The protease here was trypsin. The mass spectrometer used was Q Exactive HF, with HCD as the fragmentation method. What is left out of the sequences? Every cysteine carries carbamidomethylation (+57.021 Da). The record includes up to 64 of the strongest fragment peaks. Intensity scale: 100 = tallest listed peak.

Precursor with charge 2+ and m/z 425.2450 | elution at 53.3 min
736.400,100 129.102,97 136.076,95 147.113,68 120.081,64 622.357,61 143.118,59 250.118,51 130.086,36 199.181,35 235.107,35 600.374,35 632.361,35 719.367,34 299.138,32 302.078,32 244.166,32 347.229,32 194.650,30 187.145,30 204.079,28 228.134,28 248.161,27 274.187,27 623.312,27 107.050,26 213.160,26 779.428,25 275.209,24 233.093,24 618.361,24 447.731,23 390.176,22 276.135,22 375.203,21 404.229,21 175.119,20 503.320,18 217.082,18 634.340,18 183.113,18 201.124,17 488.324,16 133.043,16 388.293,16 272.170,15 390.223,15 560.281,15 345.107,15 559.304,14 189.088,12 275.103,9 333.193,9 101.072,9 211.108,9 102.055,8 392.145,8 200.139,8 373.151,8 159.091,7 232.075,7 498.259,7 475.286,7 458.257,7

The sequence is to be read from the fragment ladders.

Since the precursor at m/z 425.2450 has charge 2+, its neutral mass is 848.475 Da.

y series, read from the C-terminus, beginning at water plus a proton (19.018):
y1 147.113: +128.095 = K
y2 248.161: +101.048 = T
y3 347.229: +99.068 = V
y4 475.286: +128.057 = Q
y5 622.357: +147.071 = F
y6 736.400: +114.043 = N
Whole peptide (MH+) minus the last y ion: 113.08 = L/I

b series | from N-terminus | start H+ (1.007):
b2 228.134: +227.127 = a gap, perhaps A + R, or L/I + N, or Q + V
b3 375.203: +147.069 = F

The peptide matched here is INFQVTK; its mass is calculated as 848.476 Da. The mass differences alone cannot distinguish L from I.

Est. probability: 99%
Peak annotations:
101.072 → immonium Q
120.081 → immonium F
129.102 → y1-H2O
130.086 → y1-NH3
147.113 → y1
200.139 → a2
211.108 → b2-NH3
228.134 → b2
248.161 → y2
347.229 → y3
375.203 → b3
390.176 → int(NFQ)
458.257 → y4-NH3
475.286 → y4
622.357 → y5
719.367 → y6-NH3
736.400 → y6
Another precursor seems to contribute: NYTDFEDIKK, 3+, precursor 424.87. Ions: y2 275.209, y3 388.293, y4 503.320, y5 632.361, y6 779.428